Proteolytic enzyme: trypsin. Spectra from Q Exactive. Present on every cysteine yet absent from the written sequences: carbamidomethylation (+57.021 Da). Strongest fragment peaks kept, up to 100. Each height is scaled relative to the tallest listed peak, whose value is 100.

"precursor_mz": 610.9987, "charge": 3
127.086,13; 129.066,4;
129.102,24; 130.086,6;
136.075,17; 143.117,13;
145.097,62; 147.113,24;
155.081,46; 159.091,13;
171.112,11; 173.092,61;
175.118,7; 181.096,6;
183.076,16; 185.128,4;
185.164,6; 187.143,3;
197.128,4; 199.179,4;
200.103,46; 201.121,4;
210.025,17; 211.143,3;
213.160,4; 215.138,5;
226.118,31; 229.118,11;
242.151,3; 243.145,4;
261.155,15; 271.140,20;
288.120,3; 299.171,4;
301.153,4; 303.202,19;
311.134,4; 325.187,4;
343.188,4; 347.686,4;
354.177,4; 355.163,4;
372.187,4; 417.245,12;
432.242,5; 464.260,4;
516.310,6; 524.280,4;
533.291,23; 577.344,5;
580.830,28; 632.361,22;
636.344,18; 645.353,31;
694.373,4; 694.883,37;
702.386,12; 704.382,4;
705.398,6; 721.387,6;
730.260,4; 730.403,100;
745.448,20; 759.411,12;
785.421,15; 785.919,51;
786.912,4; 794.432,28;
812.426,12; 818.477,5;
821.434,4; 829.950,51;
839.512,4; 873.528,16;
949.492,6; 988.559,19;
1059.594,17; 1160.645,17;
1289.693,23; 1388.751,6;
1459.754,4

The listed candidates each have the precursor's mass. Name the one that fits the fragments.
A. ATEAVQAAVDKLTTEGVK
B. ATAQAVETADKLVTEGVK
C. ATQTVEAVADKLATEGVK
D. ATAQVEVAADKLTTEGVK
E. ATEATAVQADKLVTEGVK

Answer: B
Ion matches (b and y): 8 for A, 19 for B, 7 for C, 9 for D and 11 for E.

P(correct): 99%
Peak identities:
mz,ion
129.102,y1-18
130.086,y1-17
143.117,int AV-28
145.097,a2
147.113,y1
155.081,b2-18
171.112,int AV
173.092,b2
185.164,int LV-28
200.103,int AQ
201.121,int VT
213.160,int LV
226.118,b3-18
229.118,int VE
271.140,int AQA
288.120,int TAD
299.171,int QAV
303.202,y3
354.177,b4-18
355.163,b4-17
372.187,b4
432.242,y4
524.280,b6-18
533.291,y5
580.830,y11(2+)
632.361,y6
636.344,y12-18(2+)
645.353,y12(2+)
694.883,y13(2+)
730.403,y14(2+)
745.448,y7
785.421,y15-18(2+)
785.919,y15-17(2+)
794.432,y15(2+)
821.434,y16-17(2+)
829.950,y16(2+)
988.559,y9
1059.594,y10
1160.645,y11
1289.693,y12
1388.751,y13